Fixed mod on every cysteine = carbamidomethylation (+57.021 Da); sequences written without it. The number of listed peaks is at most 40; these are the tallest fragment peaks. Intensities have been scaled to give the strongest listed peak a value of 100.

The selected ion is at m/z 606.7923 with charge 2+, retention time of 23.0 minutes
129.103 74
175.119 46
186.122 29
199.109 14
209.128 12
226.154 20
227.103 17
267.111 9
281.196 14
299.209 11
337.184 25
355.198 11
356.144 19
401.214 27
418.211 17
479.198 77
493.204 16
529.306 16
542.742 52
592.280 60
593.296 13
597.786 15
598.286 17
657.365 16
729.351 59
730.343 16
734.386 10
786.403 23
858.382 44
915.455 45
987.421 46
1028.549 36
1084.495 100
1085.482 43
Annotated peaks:
y1 175.119
y4 479.198
y5 592.280
y6 729.351
y7 858.382
y8 987.421
y9 1084.495
y9(2+) 542.742
b2 226.154
b3 355.198
b6 734.386
b2-NH3 209.128
b3-H2O 337.184
precursor-H2O(2+) 597.786
precursor-NH3(2+) 598.286
int(PE-CO) 199.109
int(PE) 227.103
int(PEE) 356.144
int(PEEH) 493.204
Match: KPEEHIGSCR 0.99
Chemical formula: C49H81N17O17S | Calculated monoisotopic mass: 1211.5717 Da | Precursor mass error: -1.4 ppm | Backbone bonds with an ion: 7 of 9 | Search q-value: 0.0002 | Protein match: Ectonucleotide pyrophosphatase/phosphodiesterase family member 3 (Enpp3, P97675) | Residues: 47-56 | Species: Rattus norvegicus | Precursor neutral mass: 1211.570 Da | Stretches of unproven order: G7-C9
Likely co-fragmented peptide: GKLEEQKPER, 2+, precursor 607.33. Ions: b2 186.122, b3 299.209, y3 401.214, y4 529.306, y5 657.365, y6 786.403, y7 915.455

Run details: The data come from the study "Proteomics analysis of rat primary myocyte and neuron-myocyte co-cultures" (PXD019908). Sample: Rattus norvegicus. The protease here was trypsin. Mass spectrometer: Q Exactive.